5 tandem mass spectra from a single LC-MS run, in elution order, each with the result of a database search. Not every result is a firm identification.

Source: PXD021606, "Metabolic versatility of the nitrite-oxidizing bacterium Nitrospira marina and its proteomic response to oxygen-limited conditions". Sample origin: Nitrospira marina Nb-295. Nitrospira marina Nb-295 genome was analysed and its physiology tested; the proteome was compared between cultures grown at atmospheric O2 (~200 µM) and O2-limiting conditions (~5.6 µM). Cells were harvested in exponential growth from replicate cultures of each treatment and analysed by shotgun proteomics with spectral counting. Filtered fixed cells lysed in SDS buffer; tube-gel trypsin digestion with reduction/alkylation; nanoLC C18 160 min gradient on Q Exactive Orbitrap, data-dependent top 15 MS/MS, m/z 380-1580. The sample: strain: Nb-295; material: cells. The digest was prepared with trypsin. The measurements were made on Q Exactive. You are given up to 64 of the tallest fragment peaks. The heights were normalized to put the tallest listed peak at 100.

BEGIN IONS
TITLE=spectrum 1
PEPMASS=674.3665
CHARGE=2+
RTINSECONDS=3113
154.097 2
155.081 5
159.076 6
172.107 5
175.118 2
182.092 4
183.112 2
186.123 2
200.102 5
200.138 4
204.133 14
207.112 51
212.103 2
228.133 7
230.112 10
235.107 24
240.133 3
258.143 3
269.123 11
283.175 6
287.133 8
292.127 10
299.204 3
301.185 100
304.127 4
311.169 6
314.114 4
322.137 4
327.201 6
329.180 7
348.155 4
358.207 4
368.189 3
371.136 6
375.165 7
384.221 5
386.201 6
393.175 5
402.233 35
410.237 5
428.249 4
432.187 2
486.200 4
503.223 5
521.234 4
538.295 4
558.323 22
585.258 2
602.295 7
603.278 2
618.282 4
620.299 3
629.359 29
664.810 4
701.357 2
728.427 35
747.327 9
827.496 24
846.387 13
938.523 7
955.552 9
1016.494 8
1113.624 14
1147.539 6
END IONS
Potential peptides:
  AYGTQVVAGVTPGK: 99%
Mods: none | Mass error: -0.7 ppm | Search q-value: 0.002
Assignments: 204.133 is y2; 301.185 is y3; 402.233 is y4; 558.323 is y6; 629.359 is y7; 728.427 is y8; 827.496 is y9; 955.552 is y10; 1113.624 is y12; 235.107 is b2; 292.127 is b3; 393.175 is b4; 521.234 is b5; 620.299 is b6; 186.123 is y2-H2O; 283.175 is y3-H2O; 384.221 is y4-H2O; 938.523 is y10-NH3; 375.165 is b4-H2O; 503.223 is b5-H2O; 602.295 is b6-H2O; 603.278 is b6-NH3; 701.357 is b7-H2O; 207.112 is a2; 155.081 is internal-PG; 159.076 is internal-GT; 200.138 is internal-QV-CO; 212.103 is internal-TQ-H2O; 228.133 is internal-QV; 230.112 is internal-TQ; 240.133 is internal-GVT-H2O; 258.143 is internal-GVT; 269.123 is internal-GTQ-H2O; 287.133 is internal-GTQ; 304.127 is internal-YGT-H2O; 311.169 is internal-TQV-H2O; 322.137 is internal-YGT; 327.201 is internal-QVV; 329.180 is internal-TQV; 386.201 is internal-GTQV; 428.249 is internal-TQVV

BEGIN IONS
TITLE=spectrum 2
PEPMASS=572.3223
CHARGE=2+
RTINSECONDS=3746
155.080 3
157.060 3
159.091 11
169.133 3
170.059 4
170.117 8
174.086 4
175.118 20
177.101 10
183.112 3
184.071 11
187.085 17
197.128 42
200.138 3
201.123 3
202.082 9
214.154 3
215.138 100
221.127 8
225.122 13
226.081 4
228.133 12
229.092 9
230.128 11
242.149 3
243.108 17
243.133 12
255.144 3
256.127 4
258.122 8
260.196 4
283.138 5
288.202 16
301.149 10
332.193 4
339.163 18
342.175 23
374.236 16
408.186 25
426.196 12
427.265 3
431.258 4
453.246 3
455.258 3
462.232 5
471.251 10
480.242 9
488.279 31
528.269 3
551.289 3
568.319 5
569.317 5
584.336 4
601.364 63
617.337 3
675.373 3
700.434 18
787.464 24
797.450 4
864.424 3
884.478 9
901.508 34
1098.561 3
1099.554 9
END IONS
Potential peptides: no peptide assigned

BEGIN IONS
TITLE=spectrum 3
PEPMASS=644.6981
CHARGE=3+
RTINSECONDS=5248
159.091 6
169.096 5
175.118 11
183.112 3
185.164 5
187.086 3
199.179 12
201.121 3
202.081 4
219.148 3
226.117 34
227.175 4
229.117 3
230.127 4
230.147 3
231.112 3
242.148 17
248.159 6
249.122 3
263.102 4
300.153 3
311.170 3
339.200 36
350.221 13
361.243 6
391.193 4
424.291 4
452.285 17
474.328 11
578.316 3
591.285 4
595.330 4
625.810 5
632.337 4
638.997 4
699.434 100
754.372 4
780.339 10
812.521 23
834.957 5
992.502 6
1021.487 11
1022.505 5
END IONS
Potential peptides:
  VQKFDTSTNVLPQLLTK: 90%
Mods: none | Mass error: -0.2 ppm | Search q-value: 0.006
Assignments: 248.159 is y2; 361.243 is y3; 474.328 is y4; 699.434 is y6; 350.221 is y6++; 812.521 is y7; 1021.487 is b9; 230.147 is y2-H2O; 339.200 is b3-NH3; 199.179 is internal-LL-CO; 226.117 is internal-PQ; 227.175 is internal-LL; 242.148 is internal-QL; 263.102 is internal-FD; 391.193 is internal-KFD; 452.285 is internal-LPQL

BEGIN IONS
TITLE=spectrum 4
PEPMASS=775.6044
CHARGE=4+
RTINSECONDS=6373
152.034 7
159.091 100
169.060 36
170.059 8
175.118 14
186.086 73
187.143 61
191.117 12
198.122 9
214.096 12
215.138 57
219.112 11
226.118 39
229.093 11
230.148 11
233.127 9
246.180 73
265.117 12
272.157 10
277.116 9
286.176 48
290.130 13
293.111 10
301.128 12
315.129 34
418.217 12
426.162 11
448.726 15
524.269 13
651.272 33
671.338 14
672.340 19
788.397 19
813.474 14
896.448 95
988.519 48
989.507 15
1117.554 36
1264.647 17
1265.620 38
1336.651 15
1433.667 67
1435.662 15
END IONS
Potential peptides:
  GQEYMWWNNVETKPYGGYPQFYDVK: 90%
Mods: none | Mass error: -0.8 ppm | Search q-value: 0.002
Assignments: 246.180 is y2; 524.269 is y4; 671.338 is y5; 896.448 is y7; 448.726 is y7++; 1433.667 is y12; 186.086 is b2; 315.129 is b3; 169.060 is b2-NH3; 198.122 is internal-PQ-CO; 226.118 is internal-PQ; 229.093 is internal-NN; 230.148 is internal-TK; 265.117 is internal-EY-CO; 293.111 is internal-EY; 301.128 is internal-WN; 426.162 is internal-FYD; 651.272 is internal-PQFYD; 159.091 is imm. W

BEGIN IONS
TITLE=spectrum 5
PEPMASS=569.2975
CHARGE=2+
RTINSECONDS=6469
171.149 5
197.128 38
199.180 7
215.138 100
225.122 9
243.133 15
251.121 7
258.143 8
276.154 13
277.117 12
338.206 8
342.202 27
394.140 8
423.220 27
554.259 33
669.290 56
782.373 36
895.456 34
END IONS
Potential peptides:
  EILLDMFEK: 99%
Mods: none | Mass error: +1.5 ppm | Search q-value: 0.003
Assignments: 276.154 is y2; 423.220 is y3; 554.259 is y4; 669.290 is y5; 782.373 is y6; 895.456 is y7; 243.133 is b2; 258.143 is y2-H2O; 225.122 is b2-H2O; 338.206 is b3-H2O; 215.138 is a2; 277.117 is internal-FE; 342.202 is internal-LLD; 394.140 is internal-DMF